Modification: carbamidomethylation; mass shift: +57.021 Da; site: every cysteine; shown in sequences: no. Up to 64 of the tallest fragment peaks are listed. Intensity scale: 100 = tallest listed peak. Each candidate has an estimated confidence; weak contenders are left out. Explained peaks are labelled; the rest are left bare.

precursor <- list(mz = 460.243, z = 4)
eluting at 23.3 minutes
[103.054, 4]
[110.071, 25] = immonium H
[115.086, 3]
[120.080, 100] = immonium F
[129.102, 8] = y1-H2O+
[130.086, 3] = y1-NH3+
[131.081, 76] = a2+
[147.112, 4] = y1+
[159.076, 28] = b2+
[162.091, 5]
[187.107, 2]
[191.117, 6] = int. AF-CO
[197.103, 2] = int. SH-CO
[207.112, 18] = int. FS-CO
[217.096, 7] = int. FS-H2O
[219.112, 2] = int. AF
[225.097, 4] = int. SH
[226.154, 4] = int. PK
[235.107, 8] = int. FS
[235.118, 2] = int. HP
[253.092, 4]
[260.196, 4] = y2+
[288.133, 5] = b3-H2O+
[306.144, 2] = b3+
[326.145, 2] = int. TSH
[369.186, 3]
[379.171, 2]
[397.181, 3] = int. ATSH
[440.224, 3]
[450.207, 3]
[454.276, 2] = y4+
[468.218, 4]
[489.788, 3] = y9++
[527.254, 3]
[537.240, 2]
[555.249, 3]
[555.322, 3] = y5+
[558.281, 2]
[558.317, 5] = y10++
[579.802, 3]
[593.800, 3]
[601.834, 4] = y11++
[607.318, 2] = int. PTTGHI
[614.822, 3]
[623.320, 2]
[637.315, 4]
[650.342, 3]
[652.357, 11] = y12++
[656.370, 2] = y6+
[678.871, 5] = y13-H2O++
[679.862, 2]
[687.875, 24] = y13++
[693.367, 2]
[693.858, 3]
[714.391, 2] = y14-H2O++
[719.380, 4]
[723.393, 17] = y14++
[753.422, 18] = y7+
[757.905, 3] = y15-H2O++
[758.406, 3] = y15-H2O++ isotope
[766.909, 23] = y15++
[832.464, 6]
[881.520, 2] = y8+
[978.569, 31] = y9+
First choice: SAFSAATSHPKPTTGHIK (confident, 99%)
Modified residues: none; Molecular formula: C81H128N24O25; Monoisotopic mass: 1836.9482 Da; Matched intensity: 86%; Protein: Melatonin-related receptor (GPR50, Q13585); Location: 490-507; Protein's organism: Homo sapiens; Residues the ladder does not order: S1-A2, G15-H16

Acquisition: The sample originates from Homo sapiens. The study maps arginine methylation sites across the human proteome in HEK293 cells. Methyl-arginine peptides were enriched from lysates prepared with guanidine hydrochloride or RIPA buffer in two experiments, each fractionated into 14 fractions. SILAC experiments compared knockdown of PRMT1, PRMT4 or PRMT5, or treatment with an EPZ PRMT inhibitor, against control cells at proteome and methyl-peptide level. Sample details: strain: HEK293; material: cells; method: SILAC labelling; fraction: 04. Peptides were produced with trypsin as the protease. Fragmentation used: HCD.